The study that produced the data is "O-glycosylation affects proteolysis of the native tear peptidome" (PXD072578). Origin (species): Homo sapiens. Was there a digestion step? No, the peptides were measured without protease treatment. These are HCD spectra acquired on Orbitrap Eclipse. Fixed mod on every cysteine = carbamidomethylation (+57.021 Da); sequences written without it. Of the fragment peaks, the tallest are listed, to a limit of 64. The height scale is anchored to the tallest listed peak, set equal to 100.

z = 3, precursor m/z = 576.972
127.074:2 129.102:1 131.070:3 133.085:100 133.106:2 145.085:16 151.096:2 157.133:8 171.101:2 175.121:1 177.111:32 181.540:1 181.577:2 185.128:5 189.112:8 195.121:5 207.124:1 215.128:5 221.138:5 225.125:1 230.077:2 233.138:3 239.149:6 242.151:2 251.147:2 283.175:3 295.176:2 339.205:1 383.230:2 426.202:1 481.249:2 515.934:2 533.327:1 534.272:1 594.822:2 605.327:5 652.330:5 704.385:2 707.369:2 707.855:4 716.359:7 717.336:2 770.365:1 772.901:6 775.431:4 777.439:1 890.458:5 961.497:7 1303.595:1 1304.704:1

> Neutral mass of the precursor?
(m/z − 1.00728) × 3 = 1727.894 Da.

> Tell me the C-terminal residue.
The residue is arginine (R).

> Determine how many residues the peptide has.
Its length is 16 residues.

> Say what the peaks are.
157.133  a2
175.121  y1
185.128  b2
242.151  int AVA
481.249  y9 2+
534.272  y4
594.822  y11 2+
605.327  y5
652.330  y12 2+
704.385  y6
707.855  y13-NH3 2+
716.359  y13 2+
772.901  y14 2+
775.431  y7
890.458  y8
961.497  y9

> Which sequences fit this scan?
ALLQDNIADAVACAKR
Conf.: near certain

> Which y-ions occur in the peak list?
y1, y4, y5, y6, y7, y8, y9, y11, y12, y13 and y14.

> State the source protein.
Lysozyme C (LYZ, P61626), residues 101 to 116.